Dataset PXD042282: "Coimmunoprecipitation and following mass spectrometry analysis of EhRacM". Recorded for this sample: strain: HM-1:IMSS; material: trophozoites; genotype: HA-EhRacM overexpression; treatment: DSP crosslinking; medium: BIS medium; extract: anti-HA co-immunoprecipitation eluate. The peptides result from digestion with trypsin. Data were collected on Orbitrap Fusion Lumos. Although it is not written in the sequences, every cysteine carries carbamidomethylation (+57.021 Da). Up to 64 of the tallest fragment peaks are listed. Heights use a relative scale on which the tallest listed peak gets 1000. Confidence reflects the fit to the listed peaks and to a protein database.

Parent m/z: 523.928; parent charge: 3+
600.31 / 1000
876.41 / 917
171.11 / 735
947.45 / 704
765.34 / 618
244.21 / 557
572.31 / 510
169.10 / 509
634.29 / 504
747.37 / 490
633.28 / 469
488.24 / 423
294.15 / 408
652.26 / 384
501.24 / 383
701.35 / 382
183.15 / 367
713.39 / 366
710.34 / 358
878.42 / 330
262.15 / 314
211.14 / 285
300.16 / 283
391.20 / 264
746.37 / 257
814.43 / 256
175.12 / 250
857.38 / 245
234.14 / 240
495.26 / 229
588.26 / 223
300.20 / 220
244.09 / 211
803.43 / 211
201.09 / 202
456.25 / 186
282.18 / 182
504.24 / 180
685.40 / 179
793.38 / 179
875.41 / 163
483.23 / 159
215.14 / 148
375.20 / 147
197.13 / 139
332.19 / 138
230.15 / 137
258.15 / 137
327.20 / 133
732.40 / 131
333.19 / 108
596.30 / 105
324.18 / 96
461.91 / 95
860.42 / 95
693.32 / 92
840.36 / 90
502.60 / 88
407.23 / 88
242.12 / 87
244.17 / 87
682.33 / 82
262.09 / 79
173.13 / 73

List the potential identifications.
RQESVIM[+15.9949]NTYGQK (prob. 0.99)

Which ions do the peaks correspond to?
600.31 = b5+; 572.31 = a5+; 501.24 = b4+; 713.39 = b6+; 710.34 = y6+; 857.38 = y7+; 495.26 = y4+; 685.40 = a6+; 793.38 = y7-CH4SO+; 483.23 = b4-H2O+; 332.19 = y3+; 258.15 = y2-NH3+; 596.30 = y5+; 860.42 = b7+; 693.32 = y6-NH3+; 840.36 = y7-NH3+; 502.60 = precursor-CH4SO+++; 242.12 = b4-H2O++
Apparently also in the isolation window: VAEIEEAER/2 at m/z 523.26, with 171.11 = b2+; 175.12 = y1+; 300.16 = b3+; 375.20 = y3+; 504.24 = y4+; 633.28 = y5+; 746.37 = y6+; 875.41 = y7+